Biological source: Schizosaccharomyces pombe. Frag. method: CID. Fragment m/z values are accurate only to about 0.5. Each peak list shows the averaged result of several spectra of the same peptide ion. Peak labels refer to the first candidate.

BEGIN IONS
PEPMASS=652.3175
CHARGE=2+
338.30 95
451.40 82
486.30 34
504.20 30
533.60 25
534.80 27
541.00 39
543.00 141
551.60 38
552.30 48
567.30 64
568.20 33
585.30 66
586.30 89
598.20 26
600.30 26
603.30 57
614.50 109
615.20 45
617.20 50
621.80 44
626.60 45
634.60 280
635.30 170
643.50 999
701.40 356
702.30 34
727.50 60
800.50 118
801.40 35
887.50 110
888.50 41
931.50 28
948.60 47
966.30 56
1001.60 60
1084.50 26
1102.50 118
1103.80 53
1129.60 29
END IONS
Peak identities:
338.30 y2 +YR
451.40 y3 +L
614.50 y4 +Y
701.40 y5 +S
800.50 y6 +V
887.50 y7 +S
1001.60 y8 +N
1102.50 y9 +T
504.20 b5
603.30 b6 +V
1129.60 b10
1084.50 y9-H2O
543.00 y9-H2O++
486.30 b5-H2O
585.30 b6-H2O
586.30 b6-NH3
948.60 b9-H2O
643.50 parent-H2O++
702.30 y5 M+1
801.40 y6 M+1
888.50 y7 M+1
Rank 1: SNTNSVSYLYR, firm
PTMs: none
Calculated monoisotopic mass: 1302.6204 Da
Explained intensity: 70%
Backbone bonds with an ion: 9 of 10
Protein: NuA4 acetyltransferase complex subunit Tra2 (tra2, Q10064)
Protein positions: 2796-2806
Residues whose order the peaks leave open: S1-N2